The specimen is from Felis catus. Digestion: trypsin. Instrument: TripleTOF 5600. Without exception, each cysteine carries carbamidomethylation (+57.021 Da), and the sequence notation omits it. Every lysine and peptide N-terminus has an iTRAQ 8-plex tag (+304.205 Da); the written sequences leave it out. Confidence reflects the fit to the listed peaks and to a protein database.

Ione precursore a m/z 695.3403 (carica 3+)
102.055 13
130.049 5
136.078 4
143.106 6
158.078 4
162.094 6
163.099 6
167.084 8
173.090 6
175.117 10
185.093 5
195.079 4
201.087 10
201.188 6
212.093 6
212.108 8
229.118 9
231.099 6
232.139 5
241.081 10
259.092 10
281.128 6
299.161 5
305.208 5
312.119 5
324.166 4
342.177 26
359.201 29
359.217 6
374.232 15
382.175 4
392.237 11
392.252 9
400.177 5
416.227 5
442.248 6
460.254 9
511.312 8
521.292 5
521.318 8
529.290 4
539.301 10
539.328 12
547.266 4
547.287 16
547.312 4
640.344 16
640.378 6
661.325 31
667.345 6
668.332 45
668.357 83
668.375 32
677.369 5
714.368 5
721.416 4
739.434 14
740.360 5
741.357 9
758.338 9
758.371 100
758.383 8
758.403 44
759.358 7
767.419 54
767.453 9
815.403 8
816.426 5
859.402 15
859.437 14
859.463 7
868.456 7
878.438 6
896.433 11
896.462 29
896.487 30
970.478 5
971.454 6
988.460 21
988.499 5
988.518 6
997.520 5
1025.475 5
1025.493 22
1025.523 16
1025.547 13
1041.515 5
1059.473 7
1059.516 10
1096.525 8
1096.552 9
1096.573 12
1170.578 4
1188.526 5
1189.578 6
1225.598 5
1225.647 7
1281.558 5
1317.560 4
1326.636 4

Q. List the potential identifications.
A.
  SFEVEEAETPNSTPSR (99%)

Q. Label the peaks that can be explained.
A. 175.117 = y1; 359.201 = y3; 460.254 = y4; 547.287 = y5; 661.325 = y6; 758.383 = y7; 859.437 = y8; 988.460 = y9; 1059.516 = y10; 1188.526 = y11; 392.237 = b1; 668.357 = b3; 767.419 = b4; 896.462 = b5; 1025.523 = b6; 1096.552 = b7; 1225.598 = b8; 1326.636 = b9; 342.177 = y3-NH3; 442.248 = y4-H2O; 740.360 = y7-H2O; 741.357 = y7-NH3; 970.478 = y9-H2O; 971.454 = y9-NH3; 1041.515 = y10-H2O; 521.292 = b2-H2O; 511.312 = a2; 739.434 = a4; 997.520 = a6; 102.055 = E immonium